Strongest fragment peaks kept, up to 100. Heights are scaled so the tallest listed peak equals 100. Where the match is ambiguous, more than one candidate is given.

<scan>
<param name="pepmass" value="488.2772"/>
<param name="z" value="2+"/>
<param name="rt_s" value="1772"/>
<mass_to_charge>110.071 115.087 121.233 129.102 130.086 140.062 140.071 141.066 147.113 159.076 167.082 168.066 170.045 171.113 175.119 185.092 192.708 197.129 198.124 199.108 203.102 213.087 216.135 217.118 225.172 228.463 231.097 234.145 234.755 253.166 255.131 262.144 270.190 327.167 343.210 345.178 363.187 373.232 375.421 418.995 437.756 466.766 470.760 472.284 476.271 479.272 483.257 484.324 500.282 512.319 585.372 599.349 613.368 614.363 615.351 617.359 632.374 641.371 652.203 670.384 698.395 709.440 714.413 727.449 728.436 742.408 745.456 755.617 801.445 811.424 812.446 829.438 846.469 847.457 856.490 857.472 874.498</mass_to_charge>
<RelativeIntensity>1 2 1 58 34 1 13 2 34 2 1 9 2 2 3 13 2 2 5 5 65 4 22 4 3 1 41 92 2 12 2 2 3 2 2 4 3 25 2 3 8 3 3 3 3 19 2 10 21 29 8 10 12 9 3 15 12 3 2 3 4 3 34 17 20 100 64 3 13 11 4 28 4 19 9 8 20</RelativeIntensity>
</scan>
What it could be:
- TELRLESK (high, 99%)
Mods: none
Elemental formula: C41H74N12O15
Precursor error: +0.2 ppm
Bond coverage: 7 of 7
Source protein: Delta-sarcoglycan (SGCD, Q92629)
Residues: 222-229
Stretches of unproven order: none
Fragment annotation: 129.102: y1-H2O | 130.086: y1-NH3 | 147.113: y1 | 203.102: a2 | 213.087: b2-H2O | 216.135: y2-H2O | 217.118: y2-NH3 | 231.097: b2 | 234.145: y2 | 270.190: int(LR) | 345.178: y3-H2O | 363.187: y3 | 373.232: y6++ | 437.756: y7++ | 472.284: a4 | 476.271: y4 | 479.272: p-H2O++ | 483.257: b4-NH3 | 500.282: b4 | 512.319: int(ELRL) | 585.372: a5 | 613.368: b5 | 614.363: y5-H2O | 615.351: y5-NH3 | 632.374: y5 | 714.413: a6 | 727.449: y6-H2O | 728.436: y6-NH3 | 742.408: b6 | 745.456: y6 | 801.445: a7 | 811.424: b7-H2O | 829.438: b7 | 856.490: y7-H2O | 857.472: y7-NH3 | 874.498: y7

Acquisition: The biological source of the sample is Homo sapiens. For digestion, trypsin was used. Fragmentation by HCD.